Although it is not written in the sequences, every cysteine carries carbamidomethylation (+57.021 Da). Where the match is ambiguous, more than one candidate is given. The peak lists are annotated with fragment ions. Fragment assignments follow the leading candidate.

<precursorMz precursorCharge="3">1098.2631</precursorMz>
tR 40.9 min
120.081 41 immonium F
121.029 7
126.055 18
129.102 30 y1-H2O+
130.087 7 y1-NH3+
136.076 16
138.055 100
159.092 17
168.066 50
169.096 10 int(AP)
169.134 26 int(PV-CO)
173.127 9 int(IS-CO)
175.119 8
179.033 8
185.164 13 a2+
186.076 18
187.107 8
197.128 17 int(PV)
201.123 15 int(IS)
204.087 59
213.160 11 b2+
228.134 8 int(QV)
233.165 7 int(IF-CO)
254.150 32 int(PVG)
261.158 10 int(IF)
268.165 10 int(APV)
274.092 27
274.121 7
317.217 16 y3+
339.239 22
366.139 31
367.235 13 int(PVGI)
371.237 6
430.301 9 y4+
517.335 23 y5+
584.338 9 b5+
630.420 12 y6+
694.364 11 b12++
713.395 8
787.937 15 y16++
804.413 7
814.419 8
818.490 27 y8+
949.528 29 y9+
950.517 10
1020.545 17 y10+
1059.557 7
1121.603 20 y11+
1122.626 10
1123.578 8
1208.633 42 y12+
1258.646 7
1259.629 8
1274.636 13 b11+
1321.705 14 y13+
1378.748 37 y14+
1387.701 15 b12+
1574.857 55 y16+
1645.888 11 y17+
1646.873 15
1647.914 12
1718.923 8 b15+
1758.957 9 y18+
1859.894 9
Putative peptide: VLKDQVNTFDNIFIAPVGISTAMGMISLGLK
P(correct): 0.99
Also possible: none found
Formula: C149H246N36O43S2
Calculated mass: 3291.7611 Da
Mass error: +1.9 ppm
Explained intensity: 56%
Bond coverage: 18 of 30
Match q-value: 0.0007
Protein match: Heparin cofactor 2 (SERPIND1, P05546)
Precursor neutral mass: 3291.767 Da

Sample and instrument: Taxonomy: Homo sapiens. The sample: material: cord blood serum; clinical group: HLA-conferred type 1 diabetes risk; time: birth. Peptides were generated by digestion with trypsin. Acquisition: HCD on Q Exactive HF.